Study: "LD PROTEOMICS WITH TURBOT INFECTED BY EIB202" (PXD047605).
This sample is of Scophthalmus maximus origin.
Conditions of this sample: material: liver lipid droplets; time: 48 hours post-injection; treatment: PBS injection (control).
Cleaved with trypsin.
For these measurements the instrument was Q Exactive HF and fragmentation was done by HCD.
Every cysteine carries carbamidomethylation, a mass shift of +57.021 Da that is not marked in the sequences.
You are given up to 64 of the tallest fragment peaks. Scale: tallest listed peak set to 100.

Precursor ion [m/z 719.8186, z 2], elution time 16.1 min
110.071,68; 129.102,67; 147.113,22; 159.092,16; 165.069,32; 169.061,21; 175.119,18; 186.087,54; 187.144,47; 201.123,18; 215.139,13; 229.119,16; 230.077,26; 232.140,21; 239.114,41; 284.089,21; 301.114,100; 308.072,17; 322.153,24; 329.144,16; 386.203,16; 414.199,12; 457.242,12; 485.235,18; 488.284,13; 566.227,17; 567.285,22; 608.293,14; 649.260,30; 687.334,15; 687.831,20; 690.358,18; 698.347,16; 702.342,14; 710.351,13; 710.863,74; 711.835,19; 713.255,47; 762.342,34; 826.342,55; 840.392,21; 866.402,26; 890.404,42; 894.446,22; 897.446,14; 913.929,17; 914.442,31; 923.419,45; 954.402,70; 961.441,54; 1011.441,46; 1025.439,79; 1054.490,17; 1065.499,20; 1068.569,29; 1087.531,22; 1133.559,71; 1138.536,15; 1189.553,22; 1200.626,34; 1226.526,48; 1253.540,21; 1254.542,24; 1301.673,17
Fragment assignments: 175.119: y1 +R | 322.153: y2 +M(ox) | 566.227: y4 +ED | 713.255: y5 +M(ox) | 826.342: y6 +I | 954.402: y7 +Q | 1025.439: y8 +A | 1138.536: y9 +L | 1253.540: y10 +D | 186.087: b2 +GQ | 301.114: b3 +D | 414.199: b4 +L | 485.235: b5 +A | 649.260: y5-CH4SO | 762.342: y6-CH4SO | 890.404: y7-CH4SO | 961.441: y8-CH4SO | 1189.553: y10-CH4SO | 169.061: b2-NH3 | 284.089: b3-NH3 | 386.203: a4 | 457.242: a5 | 1254.542: y10 13C
First choice: GQDLAQIM(ox)EDM(ox)R
Posterior probability: 0.99
Modified residues: oxidation on M8 and oxidation on M11; Elemental formula: C56H95N17O23S2; Share of listed intensity explained: 41%; Cleavages seen: 9 of 11; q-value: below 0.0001; Observed mass: 1437.623 Da; Stretches of unproven order: G1-Q2, E9-D10